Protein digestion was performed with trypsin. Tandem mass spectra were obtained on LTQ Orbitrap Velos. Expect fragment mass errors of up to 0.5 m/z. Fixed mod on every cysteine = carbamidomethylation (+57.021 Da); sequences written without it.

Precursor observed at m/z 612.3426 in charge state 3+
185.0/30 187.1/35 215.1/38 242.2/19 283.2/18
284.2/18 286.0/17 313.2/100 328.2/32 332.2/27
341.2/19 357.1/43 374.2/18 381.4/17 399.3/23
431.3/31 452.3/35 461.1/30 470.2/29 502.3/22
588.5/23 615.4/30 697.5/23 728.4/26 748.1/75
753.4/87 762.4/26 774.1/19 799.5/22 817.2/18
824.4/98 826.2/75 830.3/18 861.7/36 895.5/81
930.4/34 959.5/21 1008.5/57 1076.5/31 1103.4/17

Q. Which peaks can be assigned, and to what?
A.
185.0,b2
242.2,b3
341.2,b4
431.3,y5
502.3,y6
588.5,y12-H2O(2+)
615.4,y7
697.5,y14(2+)
728.4,y8
748.1,y15(2+)
753.4,b8-NH3
774.1,b16(2+)
799.5,y9
817.2,y17-H2O(2+)
826.2,y17(2+)
861.7,y18(2+)

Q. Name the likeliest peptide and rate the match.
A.
* IAGVTAEQHEAILAAAAAK	99%

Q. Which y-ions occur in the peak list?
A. y5, y6, y7, y8, y9, y14, y15, y17 and y18.